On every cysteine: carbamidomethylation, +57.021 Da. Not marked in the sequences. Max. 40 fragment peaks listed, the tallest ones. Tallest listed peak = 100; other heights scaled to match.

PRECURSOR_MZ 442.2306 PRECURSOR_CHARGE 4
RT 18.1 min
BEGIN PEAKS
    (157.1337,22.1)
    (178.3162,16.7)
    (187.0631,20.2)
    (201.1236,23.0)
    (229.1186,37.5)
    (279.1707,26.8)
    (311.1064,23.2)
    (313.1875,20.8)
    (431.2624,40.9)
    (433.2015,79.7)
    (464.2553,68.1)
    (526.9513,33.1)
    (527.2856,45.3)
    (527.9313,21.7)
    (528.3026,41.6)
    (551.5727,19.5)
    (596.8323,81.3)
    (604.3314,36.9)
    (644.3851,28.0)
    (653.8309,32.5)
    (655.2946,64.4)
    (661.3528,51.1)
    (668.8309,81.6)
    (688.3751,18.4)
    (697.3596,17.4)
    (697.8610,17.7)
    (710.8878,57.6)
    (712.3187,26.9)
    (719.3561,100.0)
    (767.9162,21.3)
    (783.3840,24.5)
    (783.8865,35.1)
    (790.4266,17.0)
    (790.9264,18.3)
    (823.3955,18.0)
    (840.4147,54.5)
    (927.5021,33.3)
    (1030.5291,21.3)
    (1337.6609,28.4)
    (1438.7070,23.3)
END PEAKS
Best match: AIQTRGGPEKHEVTGW
Match probability: 99%
PTMs: none | Formula: C77H120N24O24 | Theoretical neutral mass: 1764.8907 Da | Precursor error: +1.4 ppm | Protein's organism: Homo sapiens | Observed mass: 1764.893 Da
Fragment ions:
  157.1337 a2
  201.1236 int VT
  229.1186 int EV
  313.1875 b3
  431.2624 c4
  464.2553 c9++
  526.9513 c15+++
  527.2856 c15+++ isotope
  527.9313 y14+++
  528.3026 c10++
  596.8323 c11++
  644.3851 c6
  661.3528 c12++
  668.8309 z12++
  710.8878 c13++
  712.3187 z6
  719.3561 z13++
  783.3840 z14++
  783.8865 z14++ isotope
  840.4147 z7
  927.5021 c9
  1337.6609 z12+H
  1438.7070 z13+H

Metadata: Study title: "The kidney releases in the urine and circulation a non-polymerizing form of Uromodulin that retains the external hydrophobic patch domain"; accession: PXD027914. The sample analysed here came from Homo sapiens. Digest: chymotrypsin. Spectra were acquired by EThcD fragmentation.